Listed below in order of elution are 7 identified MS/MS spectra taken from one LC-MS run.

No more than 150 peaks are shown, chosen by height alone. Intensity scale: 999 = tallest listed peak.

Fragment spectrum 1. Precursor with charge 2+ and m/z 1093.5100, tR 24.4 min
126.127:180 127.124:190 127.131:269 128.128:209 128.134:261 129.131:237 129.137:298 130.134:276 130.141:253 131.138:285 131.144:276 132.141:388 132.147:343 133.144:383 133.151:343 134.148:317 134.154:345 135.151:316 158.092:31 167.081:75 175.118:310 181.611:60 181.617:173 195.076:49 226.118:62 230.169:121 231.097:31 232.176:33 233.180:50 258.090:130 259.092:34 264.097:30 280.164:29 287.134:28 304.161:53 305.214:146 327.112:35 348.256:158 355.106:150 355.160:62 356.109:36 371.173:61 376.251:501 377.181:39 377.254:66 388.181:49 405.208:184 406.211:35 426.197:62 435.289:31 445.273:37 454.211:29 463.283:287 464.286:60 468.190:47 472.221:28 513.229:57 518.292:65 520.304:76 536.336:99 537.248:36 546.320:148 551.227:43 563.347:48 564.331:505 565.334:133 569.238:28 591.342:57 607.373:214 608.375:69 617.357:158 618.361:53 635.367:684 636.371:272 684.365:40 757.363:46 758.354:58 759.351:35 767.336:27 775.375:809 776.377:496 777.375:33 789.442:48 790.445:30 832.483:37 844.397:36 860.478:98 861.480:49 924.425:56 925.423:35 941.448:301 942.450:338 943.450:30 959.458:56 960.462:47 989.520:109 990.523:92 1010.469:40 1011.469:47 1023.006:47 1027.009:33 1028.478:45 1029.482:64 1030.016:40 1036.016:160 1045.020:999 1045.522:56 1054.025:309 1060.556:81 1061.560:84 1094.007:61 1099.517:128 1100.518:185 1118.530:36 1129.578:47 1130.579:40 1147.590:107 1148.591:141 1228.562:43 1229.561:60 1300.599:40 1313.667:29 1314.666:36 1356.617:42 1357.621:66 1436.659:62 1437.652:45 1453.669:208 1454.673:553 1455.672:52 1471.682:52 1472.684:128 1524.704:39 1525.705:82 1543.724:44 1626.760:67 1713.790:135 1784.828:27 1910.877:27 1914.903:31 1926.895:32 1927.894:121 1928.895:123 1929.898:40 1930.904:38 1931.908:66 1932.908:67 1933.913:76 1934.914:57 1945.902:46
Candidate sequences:
1. (tmtpro)-ASTAPGAEASPS(ph)PC(cam)ITER | 95%
Mods: a TMTpro tag on the N-terminus, phosphorylation on S12 and carbamidomethylation on C14
Explained intensity: 71%
Bond coverage: 14 of 17
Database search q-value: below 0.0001
Ions assigned: 175.118 y1, 304.161 y2, 405.208 y3, 518.292 y4, 775.375 y6, 376.251 b1, 463.283 b2, 564.331 b3, 635.367 b4, 789.442 b6, 860.478 b7, 989.520 b8, 1060.556 b9, 1147.590 b10, 158.092 y1-NH3, 287.134 y2-NH3, 388.181 y3-NH3, 757.363 y6-H2O, 758.354 y6-NH3, 844.397 y7-H3PO4, 941.448 y8-H3PO4, 1028.478 y9-H3PO4, 1099.517 y10-H3PO4, 1228.562 y11-H3PO4, 1356.617 y13-H3PO4, 1453.669 y14-H3PO4, 1524.704 y15-H3PO4, 445.273 b2-H2O, 546.320 b3-H2O, 617.357 b4-H2O, 1129.578 b10-H2O, 1313.667 b12-H3PO4, 348.256 a1, 435.289 a2, 536.336 a3, 607.373 a4, 832.483 a7, 226.118 APG internal, 231.097 TE internal, 258.090 PC(cam) internal, 355.160 PGAE internal, 371.173 PC(cam)I internal, 426.197 PGAEA internal, 472.221 PC(cam)IT internal, 513.229 PGAEAS internal, 305.214 tag ion, 126.127 reporter, 127.124 reporter, 127.131 reporter, 128.128 reporter, 128.134 reporter, 129.131 reporter, 129.137 reporter, 130.134 reporter, 130.141 reporter, 131.138 reporter, 131.144 reporter, 132.141 reporter, 132.147 reporter, 133.144 reporter, 133.151 reporter, 134.148 reporter, 134.154 reporter, 135.151 reporter, 259.092 PC(cam) internal isotope, 377.254 b1 isotope, 406.211 y3 isotope, 464.286 b2 isotope, 565.334 b3 isotope, 608.375 a4 isotope, 618.361 b4-H2O isotope, 636.371 b4 isotope, 759.351 y6-NH3 isotope, 776.377 y6 isotope, 777.375 y6 2nd isotope, 790.445 b6 isotope, 861.480 b7 isotope, 942.450 y8-H3PO4 isotope, 943.450 y8-H3PO4 2nd isotope, 990.523 b8 isotope, 1061.560 b9 isotope, 1130.579 b10-H2O isotope, 1148.591 b10 isotope, 1229.561 y11-H3PO4 isotope, 1314.666 b12-H3PO4 isotope, 1357.621 y13-H3PO4 isotope

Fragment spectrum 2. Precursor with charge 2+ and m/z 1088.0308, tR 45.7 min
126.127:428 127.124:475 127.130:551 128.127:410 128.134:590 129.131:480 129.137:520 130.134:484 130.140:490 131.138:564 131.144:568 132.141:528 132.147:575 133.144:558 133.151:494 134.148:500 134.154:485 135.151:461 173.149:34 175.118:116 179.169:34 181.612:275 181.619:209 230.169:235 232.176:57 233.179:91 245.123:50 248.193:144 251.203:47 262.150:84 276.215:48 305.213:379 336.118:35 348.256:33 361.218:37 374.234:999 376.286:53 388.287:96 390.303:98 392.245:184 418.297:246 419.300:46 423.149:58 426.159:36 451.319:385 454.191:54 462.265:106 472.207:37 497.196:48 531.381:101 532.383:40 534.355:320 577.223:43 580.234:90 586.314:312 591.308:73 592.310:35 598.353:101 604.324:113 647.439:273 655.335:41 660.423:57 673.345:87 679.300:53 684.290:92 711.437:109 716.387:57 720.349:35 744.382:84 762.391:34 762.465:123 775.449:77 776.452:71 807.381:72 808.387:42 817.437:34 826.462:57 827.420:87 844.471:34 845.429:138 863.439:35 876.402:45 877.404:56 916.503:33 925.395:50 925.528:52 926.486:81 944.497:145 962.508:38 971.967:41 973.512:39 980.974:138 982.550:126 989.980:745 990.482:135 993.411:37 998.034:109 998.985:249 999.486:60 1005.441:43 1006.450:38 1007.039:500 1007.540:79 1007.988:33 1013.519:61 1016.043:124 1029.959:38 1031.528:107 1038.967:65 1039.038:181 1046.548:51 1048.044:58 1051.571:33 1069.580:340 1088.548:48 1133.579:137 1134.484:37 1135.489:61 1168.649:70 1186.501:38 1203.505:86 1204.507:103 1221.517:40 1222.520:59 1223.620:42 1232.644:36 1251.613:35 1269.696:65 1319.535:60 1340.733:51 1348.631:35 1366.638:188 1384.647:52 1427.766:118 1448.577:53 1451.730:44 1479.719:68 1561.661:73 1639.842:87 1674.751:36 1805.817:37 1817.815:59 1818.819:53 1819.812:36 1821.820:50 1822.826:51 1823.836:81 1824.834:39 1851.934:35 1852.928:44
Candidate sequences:
1. (tmtpro)-S(ph)PDSATVSGYDIM(ox)K(tmtpro) | 85%
2. (tmtpro)-SPDS(ph)ATVSGYDIM(ox)K(tmtpro) | 10%
Mods: a TMTpro tag on the N-terminus, phosphorylation on S1, oxidation on M13 and a TMTpro tag on K14
Explained intensity: 60%
Bond coverage: 9 of 13
Ions assigned under the best match: 451.319 y1, 598.353 y2, 711.437 y3, 826.462 y4, 1046.548 y6, 1133.579 y7, 1232.644 y8, 472.207 b1, 684.290 b3, 534.355 y2-CH4SO, 647.439 y3-CH4SO, 762.465 y4-CH4SO, 925.528 y5-CH4SO, 982.550 y6-CH4SO, 1069.580 y7-CH4SO, 1168.649 y8-CH4SO, 1269.696 y9-CH4SO, 1340.733 y10-CH4SO, 1427.766 y11-CH4SO, 1639.842 y13-CH4SO, 586.314 b3-H3PO4, 673.345 b4-H3PO4, 744.382 b5-H3PO4, 845.429 b6-H3PO4, 925.395 b6-H2O, 944.497 b7-H3PO4, 1031.528 b8-H3PO4, 1251.613 b10-H3PO4, 1366.638 b11-H3PO4, 1479.719 b12-H3PO4, 1039.038 parent-H3PO4++, 305.213 tag ion, 126.127 reporter, 127.124 reporter, 127.130 reporter, 128.127 reporter, 128.134 reporter, 129.131 reporter, 129.137 reporter, 130.134 reporter, 130.140 reporter, 131.138 reporter, 131.144 reporter, 132.141 reporter, 132.147 reporter, 133.144 reporter, 133.151 reporter, 134.148 reporter, 134.154 reporter, 135.151 reporter

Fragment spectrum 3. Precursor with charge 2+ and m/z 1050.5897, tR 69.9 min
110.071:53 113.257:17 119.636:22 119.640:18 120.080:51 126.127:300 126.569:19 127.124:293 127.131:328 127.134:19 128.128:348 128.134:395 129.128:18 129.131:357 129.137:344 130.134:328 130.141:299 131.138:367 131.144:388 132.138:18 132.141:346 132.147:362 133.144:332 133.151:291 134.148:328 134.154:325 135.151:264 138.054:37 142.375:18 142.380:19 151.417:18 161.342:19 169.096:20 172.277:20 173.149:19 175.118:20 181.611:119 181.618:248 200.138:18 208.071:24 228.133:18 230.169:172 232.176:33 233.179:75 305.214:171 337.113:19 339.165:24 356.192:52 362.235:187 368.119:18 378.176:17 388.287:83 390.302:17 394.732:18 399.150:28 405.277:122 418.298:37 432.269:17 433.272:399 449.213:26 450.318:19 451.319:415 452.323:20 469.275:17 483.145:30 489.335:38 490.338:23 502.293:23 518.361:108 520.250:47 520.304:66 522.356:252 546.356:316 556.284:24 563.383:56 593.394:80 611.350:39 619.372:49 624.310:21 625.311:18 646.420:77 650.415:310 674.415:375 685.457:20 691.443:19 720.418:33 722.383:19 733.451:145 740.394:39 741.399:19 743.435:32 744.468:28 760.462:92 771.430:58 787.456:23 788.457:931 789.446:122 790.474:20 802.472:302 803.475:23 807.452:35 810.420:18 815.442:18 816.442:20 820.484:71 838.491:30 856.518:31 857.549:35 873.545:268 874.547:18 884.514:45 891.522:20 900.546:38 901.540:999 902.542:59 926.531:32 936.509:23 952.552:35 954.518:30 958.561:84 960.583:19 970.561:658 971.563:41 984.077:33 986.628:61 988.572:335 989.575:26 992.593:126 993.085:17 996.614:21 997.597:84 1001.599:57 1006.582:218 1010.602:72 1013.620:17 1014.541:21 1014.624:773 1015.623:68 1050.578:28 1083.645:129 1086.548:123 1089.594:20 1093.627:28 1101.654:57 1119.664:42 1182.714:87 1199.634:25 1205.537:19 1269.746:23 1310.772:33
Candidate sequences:
1. (tmtpro)-GALQNIIPAST(ph)GAAK(tmtpro) | 98%
Mods: a TMTpro tag on the N-terminus, phosphorylation on T11 and a TMTpro tag on K15
Explained intensity: 75%
Bond coverage: 13 of 14
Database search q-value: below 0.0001
Ions assigned: 451.319 y1, 522.356 y2, 593.394 y3, 650.415 y4, 1086.548 y8, 1199.634 y9, 362.235 b1, 433.272 b2, 546.356 b3, 674.415 b4, 788.457 b5, 901.540 b6, 1014.624 b7, 1182.714 b9, 1269.746 b10, 733.451 y5-H3PO4, 820.484 y6-H3PO4, 891.522 y7-H3PO4, 988.572 y8-H3PO4, 1101.654 y9-H3PO4, 771.430 b5-NH3, 884.514 b6-NH3, 996.614 b7-H2O, 997.597 b7-NH3, 405.277 a2, 518.361 a3, 646.420 a4, 760.462 a5, 873.545 a6, 986.628 a7, 1001.599 parent-H3PO4++, 169.096 PA internal, 200.138 NI-CO internal, 228.133 NI internal, 356.192 LQN internal, 469.275 LQNI internal, 305.214 tag ion, 126.127 reporter, 127.124 reporter, 127.131 reporter, 127.134 reporter, 128.128 reporter, 128.134 reporter, 129.128 reporter, 129.131 reporter, 129.137 reporter, 130.134 reporter, 130.141 reporter, 131.138 reporter, 131.144 reporter, 132.138 reporter, 132.141 reporter, 132.147 reporter, 133.144 reporter, 133.151 reporter, 134.148 reporter, 134.154 reporter, 135.151 reporter, 452.323 y1 isotope, 874.547 a6 isotope, 902.542 b6 isotope, 989.575 y8-H3PO4 isotope, 1015.623 b7 isotope

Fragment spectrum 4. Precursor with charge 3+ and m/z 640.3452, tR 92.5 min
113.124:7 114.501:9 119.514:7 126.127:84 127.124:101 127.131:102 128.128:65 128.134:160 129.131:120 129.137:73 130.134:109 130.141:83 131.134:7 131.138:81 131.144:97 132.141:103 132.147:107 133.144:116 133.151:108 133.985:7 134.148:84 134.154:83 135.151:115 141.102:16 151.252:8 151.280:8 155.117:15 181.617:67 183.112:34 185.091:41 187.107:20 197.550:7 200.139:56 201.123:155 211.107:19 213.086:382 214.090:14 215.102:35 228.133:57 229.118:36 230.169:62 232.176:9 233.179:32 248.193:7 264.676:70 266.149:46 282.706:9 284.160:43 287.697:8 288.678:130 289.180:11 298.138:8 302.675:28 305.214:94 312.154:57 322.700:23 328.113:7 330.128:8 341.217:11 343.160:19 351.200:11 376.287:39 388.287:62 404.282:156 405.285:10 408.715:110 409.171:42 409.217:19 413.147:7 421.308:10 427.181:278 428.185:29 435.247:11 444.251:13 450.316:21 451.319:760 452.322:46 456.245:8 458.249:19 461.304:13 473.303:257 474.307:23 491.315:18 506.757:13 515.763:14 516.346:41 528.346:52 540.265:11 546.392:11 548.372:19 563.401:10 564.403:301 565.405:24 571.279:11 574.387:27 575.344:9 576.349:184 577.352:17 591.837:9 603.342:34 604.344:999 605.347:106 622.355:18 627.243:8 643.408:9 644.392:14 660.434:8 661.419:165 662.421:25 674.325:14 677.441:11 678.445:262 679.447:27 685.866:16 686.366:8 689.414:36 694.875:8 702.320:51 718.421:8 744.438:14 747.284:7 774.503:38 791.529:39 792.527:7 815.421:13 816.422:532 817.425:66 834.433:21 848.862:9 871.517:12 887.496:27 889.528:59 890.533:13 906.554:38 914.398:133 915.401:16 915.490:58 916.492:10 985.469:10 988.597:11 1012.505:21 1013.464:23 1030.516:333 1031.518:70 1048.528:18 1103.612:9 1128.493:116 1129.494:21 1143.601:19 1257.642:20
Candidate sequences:
1. (tmtpro)-VS(ph)MPDVDLNLK(tmtpro) | 99%
Mods: a TMTpro tag on the N-terminus, phosphorylation on S2 and a TMTpro tag on K11
Explained intensity: 82%
Bond coverage: 9 of 10
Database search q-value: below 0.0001
Ions assigned: 451.319 y1, 564.403 y2, 282.706 y2++, 678.445 y3, 791.529 y4, 906.554 y5, 404.282 b1, 571.279 b2, 702.320 b3, 914.398 b5, 1013.464 b6, 1128.493 b7, 546.392 y2-H2O, 660.434 y3-H2O, 661.419 y3-NH3, 774.503 y4-NH3, 889.528 y5-NH3, 988.597 y6-NH3, 473.303 b2-H3PO4, 604.344 b3-H3PO4, 816.422 b5-H3PO4, 915.490 b6-H3PO4, 1030.516 b7-H3PO4, 1143.601 b8-H3PO4, 1257.642 b9-H3PO4, 376.287 a1, 674.325 a3, 985.469 a6, 185.091 PD-CO internal, 187.107 DV-CO internal, 200.139 LN-CO internal, 201.123 DL-CO internal, 213.086 PD internal, 215.102 DV internal, 228.133 LN internal, 229.118 DL internal, 312.154 PDV internal, 330.128 DVD internal, 341.217 LNL internal, 343.160 DLN internal, 427.181 PDVD internal, 456.245 DLNL internal, 540.265 PDVDL internal, 305.214 tag ion, 126.127 reporter, 127.124 reporter, 127.131 reporter, 128.128 reporter, 128.134 reporter, 129.131 reporter, 129.137 reporter, 130.134 reporter, 130.141 reporter, 131.134 reporter, 131.138 reporter, 131.144 reporter, 132.141 reporter, 132.147 reporter, 133.144 reporter, 133.151 reporter, 134.148 reporter, 134.154 reporter, 135.151 reporter, 214.090 PD internal isotope, 405.285 b1 isotope, 428.185 PDVD internal isotope, 452.322 y1 isotope, 474.307 b2-H3PO4 isotope, 565.405 y2 isotope, 605.347 b3-H3PO4 isotope, 662.421 y3-NH3 isotope, 679.447 y3 isotope, 792.527 y4 isotope, 817.425 b5-H3PO4 isotope, 890.533 y5-NH3 isotope, 915.401 b5 isotope, 916.492 b6-H3PO4 isotope, 1031.518 b7-H3PO4 isotope, 1129.494 b7 isotope

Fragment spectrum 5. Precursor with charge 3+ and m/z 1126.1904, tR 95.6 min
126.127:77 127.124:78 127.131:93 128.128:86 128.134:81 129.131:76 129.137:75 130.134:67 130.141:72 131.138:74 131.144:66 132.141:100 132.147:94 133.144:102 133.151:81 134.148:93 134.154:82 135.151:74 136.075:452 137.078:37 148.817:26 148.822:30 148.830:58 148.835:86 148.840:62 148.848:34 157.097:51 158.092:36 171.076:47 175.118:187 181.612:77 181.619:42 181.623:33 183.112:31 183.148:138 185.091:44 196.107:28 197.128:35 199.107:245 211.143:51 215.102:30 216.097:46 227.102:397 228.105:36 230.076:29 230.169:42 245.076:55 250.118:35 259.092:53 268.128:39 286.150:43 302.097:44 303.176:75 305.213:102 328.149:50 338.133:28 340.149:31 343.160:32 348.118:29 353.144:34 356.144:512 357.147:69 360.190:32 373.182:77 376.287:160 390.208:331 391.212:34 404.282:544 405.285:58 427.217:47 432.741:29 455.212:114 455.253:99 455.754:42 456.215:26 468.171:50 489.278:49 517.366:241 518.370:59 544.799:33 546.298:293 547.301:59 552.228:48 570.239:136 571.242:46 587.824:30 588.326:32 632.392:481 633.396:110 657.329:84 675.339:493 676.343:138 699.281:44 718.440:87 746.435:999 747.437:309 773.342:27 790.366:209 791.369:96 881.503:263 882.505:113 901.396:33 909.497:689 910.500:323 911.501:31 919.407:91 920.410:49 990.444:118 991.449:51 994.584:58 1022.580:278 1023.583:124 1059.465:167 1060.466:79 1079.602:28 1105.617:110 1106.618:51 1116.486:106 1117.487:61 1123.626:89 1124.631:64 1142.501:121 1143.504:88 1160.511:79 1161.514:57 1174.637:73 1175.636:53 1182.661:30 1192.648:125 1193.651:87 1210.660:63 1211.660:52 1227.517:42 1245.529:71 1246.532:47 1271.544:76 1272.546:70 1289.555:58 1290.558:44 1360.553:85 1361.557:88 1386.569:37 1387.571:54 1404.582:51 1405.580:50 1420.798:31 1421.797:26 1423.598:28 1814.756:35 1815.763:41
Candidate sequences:
1. (tmtpro)-VLDNYLTSPLPEEVDETS(ph)AEDEGVSQR | 95%
Mods: a TMTpro tag on the N-terminus and phosphorylation on S18
Explained intensity: 84%
Bond coverage: 18 of 26
Ions assigned: 175.118 y1, 303.176 y2, 390.208 y3, 489.278 y4, 546.298 y5, 675.339 y6, 790.366 y7, 919.407 y8, 990.444 y9, 404.282 b1, 517.366 b2, 632.392 b3, 746.435 b4, 909.497 b5, 1022.580 b6, 1123.626 b7, 1210.660 b8, 1420.798 b10, 158.092 y1-NH3, 286.150 y2-NH3, 373.182 y3-NH3, 657.329 y6-H2O, 773.342 y7-NH3, 901.396 y8-H2O, 1059.465 y10-H3PO4, 1160.511 y11-H3PO4, 1289.555 y12-H3PO4, 1404.582 y13-H3PO4, 1105.617 b7-H2O, 1192.648 b8-H2O, 376.287 a1, 718.440 a4, 881.503 a5, 994.584 a6, 1182.661 a8, 157.097 GV internal, 183.148 PL-CO internal, 185.091 SP internal, 199.107 PE-CO internal, 211.143 PL internal, 215.102 VD internal, 216.097 SQ internal, 227.102 PE internal, 230.076 DN internal, 245.076 DE internal, 259.092 EE internal, 302.097 DEG internal, 338.133 PEE-H2O internal, 343.160 LDN internal, 356.144 PEE internal, 455.212 PEEV internal, 570.239 PEEVD internal, 699.281 PEEVDE internal, 136.075 imm(Y), 305.213 tag ion, 126.127 reporter, 127.124 reporter, 127.131 reporter, 128.128 reporter, 128.134 reporter, 129.131 reporter, 129.137 reporter, 130.134 reporter, 130.141 reporter, 131.138 reporter, 131.144 reporter, 132.141 reporter, 132.147 reporter, 133.144 reporter, 133.151 reporter, 134.148 reporter, 134.154 reporter, 135.151 reporter, 137.078 imm(Y) isotope, 228.105 PE internal isotope, 357.147 PEE internal isotope, 391.212 y3 isotope, 405.285 b1 isotope, 456.215 PEEV internal isotope, 518.370 b2 isotope, 547.301 y5 isotope, 571.242 PEEVD internal isotope, 633.396 b3 isotope, 676.343 y6 isotope, 747.437 b4 isotope, 791.369 y7 isotope, 882.505 a5 isotope, 910.500 b5 isotope, 911.501 b5 2nd isotope, 920.410 y8 isotope, 991.449 y9 isotope, 1023.583 b6 isotope, 1060.466 y10-H3PO4 isotope, 1106.618 b7-H2O isotope, 1124.631 b7 isotope, 1161.514 y11-H3PO4 isotope, 1193.651 b8-H2O isotope, 1211.660 b8 isotope, 1290.558 y12-H3PO4 isotope, 1405.580 y13-H3PO4 isotope, 1421.797 b10 isotope

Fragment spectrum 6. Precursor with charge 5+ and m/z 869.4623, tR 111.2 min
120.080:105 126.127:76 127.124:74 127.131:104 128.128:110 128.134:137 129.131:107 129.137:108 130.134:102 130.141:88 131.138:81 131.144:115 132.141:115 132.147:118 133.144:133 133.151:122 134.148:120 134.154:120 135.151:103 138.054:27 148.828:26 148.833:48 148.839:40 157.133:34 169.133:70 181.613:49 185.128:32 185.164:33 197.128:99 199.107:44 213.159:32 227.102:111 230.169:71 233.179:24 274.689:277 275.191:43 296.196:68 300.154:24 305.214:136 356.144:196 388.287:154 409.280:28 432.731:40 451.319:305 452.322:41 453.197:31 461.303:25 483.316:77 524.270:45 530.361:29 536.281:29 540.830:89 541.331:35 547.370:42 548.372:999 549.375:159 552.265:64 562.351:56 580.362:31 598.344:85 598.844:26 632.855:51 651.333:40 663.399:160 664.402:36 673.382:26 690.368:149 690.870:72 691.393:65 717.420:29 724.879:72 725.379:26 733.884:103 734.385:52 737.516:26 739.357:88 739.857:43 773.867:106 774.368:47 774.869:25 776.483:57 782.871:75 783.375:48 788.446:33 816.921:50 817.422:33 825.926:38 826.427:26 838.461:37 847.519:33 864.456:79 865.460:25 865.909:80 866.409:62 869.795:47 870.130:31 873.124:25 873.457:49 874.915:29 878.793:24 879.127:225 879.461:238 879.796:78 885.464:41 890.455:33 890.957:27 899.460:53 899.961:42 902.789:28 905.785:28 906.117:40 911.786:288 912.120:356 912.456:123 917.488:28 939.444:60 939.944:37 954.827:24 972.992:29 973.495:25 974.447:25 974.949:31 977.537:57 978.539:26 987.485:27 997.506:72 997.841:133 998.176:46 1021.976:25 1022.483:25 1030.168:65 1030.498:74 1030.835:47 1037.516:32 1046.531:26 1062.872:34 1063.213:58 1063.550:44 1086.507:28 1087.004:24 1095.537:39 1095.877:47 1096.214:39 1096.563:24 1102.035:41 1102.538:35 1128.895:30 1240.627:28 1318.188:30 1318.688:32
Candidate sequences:
1. (tmtpro)-K(tmtpro)LDDDS(ph)DSPSFFEEK(tmtpro)PEEPVVLALDPK(tmtpro) | 99%
Mods: a TMTpro tag on the N-terminus, a TMTpro tag on K1, phosphorylation on S6, a TMTpro tag on K15 and a TMTpro tag on K27
Explained intensity: 77%
Bond coverage: 17 of 26
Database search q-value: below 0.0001
Ions assigned: 451.319 y1, 548.372 y2, 274.689 y2++, 663.399 y3, 776.483 y4, 847.519 y5, 737.516 b1, 483.316 b3++, 540.830 b4++, 598.344 b5++, 739.357 b7++, 782.871 b8++, 874.915 b10++, 1021.976 b12++, 1086.507 b13++, 911.786 b15+++, 1030.168 b18+++, 1095.537 b20+++, 530.361 y2-H2O, 632.855 b6-H3PO4++, 690.368 b7-H3PO4++, 733.884 b8-H3PO4++, 773.867 b8-H2O++, 825.926 b10-H3PO4++, 865.909 b10-H2O++, 899.460 b11-H3PO4++, 939.444 b11-H2O++, 972.992 b12-H3PO4++, 1037.516 b13-H3PO4++, 1102.035 b14-H3PO4++, 1318.188 b15-H3PO4++, 157.133 LA-CO internal, 169.133 PV-CO internal, 185.128 LA internal, 185.164 VL-CO internal, 197.128 PV internal, 199.107 PE-CO internal, 213.159 VL internal, 227.102 PE internal, 296.196 PVV internal, 300.154 ALD internal, 356.144 PEE internal, 409.280 PVVL internal, 453.197 PEEP internal, 552.265 PEEPV internal, 562.351 EK(tmtpro) internal, 651.333 PEEPVV internal, 673.382 EEK(tmtpro)-H2O internal, 691.393 EEK(tmtpro) internal, 788.446 EEK(tmtpro)P internal, 838.461 FEEK(tmtpro) internal, 120.080 imm(F), 305.214 tag ion, 126.127 reporter, 127.124 reporter, 127.131 reporter, 128.128 reporter, 128.134 reporter, 129.131 reporter, 129.137 reporter, 130.134 reporter, 130.141 reporter, 131.138 reporter, 131.144 reporter, 132.141 reporter, 132.147 reporter, 133.144 reporter, 133.151 reporter, 134.148 reporter, 134.154 reporter, 135.151 reporter, 275.191 y2++ isotope, 452.322 y1 isotope, 541.331 b4++ isotope, 549.375 y2 isotope, 598.844 b5++ isotope, 664.402 y3 isotope, 690.870 b7-H3PO4++ isotope, 734.385 b8-H3PO4++ isotope, 739.857 b7++ isotope, 774.368 b8-H2O++ isotope, 774.869 b8-H2O++ 2nd isotope, 783.375 b8++ isotope, 826.427 b10-H3PO4++ isotope, 866.409 b10-H2O++ isotope, 899.961 b11-H3PO4++ isotope, 912.120 b15+++ isotope, 912.456 b15+++ 2nd isotope, 939.944 b11-H2O++ isotope, 973.495 b12-H3PO4++ isotope, 1022.483 b12++ isotope, 1030.498 b18+++ isotope, 1030.835 b18+++ 2nd isotope, 1087.004 b13++ isotope, 1095.877 b20+++ isotope, 1096.214 b20+++ 2nd isotope, 1102.538 b14-H3PO4++ isotope, 1318.688 b15-H3PO4++ isotope

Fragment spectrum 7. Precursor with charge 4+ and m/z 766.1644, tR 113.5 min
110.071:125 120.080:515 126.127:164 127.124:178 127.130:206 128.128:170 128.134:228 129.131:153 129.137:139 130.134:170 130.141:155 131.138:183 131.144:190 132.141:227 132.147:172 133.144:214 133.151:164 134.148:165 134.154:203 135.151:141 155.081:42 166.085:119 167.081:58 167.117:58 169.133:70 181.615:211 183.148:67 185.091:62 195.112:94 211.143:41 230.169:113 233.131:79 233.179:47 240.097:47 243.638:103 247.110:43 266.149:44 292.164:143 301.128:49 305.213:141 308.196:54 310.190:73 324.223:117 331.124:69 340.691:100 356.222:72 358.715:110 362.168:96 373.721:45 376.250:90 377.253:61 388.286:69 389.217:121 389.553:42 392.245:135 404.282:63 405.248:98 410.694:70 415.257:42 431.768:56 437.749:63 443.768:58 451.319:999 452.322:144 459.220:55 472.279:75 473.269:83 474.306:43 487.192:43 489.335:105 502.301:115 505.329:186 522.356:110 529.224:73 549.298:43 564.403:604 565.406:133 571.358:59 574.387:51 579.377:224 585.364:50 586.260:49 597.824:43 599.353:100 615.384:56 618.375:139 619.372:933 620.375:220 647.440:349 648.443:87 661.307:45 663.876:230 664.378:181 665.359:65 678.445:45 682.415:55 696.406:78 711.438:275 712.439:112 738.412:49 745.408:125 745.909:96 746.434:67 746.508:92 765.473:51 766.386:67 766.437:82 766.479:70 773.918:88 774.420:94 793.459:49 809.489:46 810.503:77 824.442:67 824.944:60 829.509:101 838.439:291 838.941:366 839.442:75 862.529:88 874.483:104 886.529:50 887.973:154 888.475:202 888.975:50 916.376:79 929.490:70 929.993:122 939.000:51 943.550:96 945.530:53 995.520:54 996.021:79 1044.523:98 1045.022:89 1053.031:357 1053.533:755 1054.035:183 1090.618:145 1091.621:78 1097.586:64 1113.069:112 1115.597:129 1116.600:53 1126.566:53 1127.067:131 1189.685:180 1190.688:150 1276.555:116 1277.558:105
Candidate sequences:
1. (tmtpro)-SINPLGGFVHYGEVTNDFVM(ox)LK(tmtpro) | 99%
Mods: a TMTpro tag on the N-terminus, oxidation on M20 and a TMTpro tag on K22
Explained intensity: 70%
Bond coverage: 19 of 21
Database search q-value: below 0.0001
Ions assigned: 451.319 y1, 564.403 y2, 711.438 y3, 356.222 y3++, 810.503 y4, 392.245 b1, 505.329 b2, 619.372 b3, 829.509 b5, 886.529 b6, 943.550 b7, 1090.618 b8, 1189.685 b9, 663.876 b10++, 745.408 b11++, 773.918 b12++, 838.439 b13++, 887.973 b14++, 995.520 b16++, 1053.031 b17++, 1126.566 b18++, 647.440 y3-CH4SO, 324.223 y3-CH4SO++, 746.508 y4-CH4SO, 929.490 b15-H2O++, 929.993 b15-NH3++, 1044.523 b17-NH3++, 183.148 PL-CO internal, 211.143 PL internal, 247.110 VM(ox) internal, 301.128 HY internal, 331.124 TND internal, 362.168 DFV internal, 487.192 HYGE internal, 110.071 imm(H), 120.080 imm(F), 305.213 tag ion, 126.127 reporter, 127.124 reporter, 127.130 reporter, 128.128 reporter, 128.134 reporter, 129.131 reporter, 129.137 reporter, 130.134 reporter, 130.141 reporter, 131.138 reporter, 131.144 reporter, 132.141 reporter, 132.147 reporter, 133.144 reporter, 133.151 reporter, 134.148 reporter, 134.154 reporter, 135.151 reporter, 452.322 y1 isotope, 565.406 y2 isotope, 620.375 b3 isotope, 648.443 y3-CH4SO isotope, 664.378 b10++ isotope, 712.439 y3 isotope, 745.909 b11++ isotope, 774.420 b12++ isotope, 838.941 b13++ isotope, 839.442 b13++ 2nd isotope, 888.475 b14++ isotope, 888.975 b14++ 2nd isotope, 996.021 b16++ isotope, 1045.022 b17-NH3++ isotope, 1053.533 b17++ isotope, 1054.035 b17++ 2nd isotope, 1091.621 b8 isotope, 1127.067 b18++ isotope, 1190.688 b9 isotope

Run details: Sample origin: Homo sapiens. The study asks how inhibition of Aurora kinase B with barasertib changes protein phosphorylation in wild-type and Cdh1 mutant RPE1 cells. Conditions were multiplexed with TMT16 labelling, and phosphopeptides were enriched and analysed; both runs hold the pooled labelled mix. The digestion used trypsin. Note that the data were acquired on Orbitrap Eclipse with HCD fragmentation.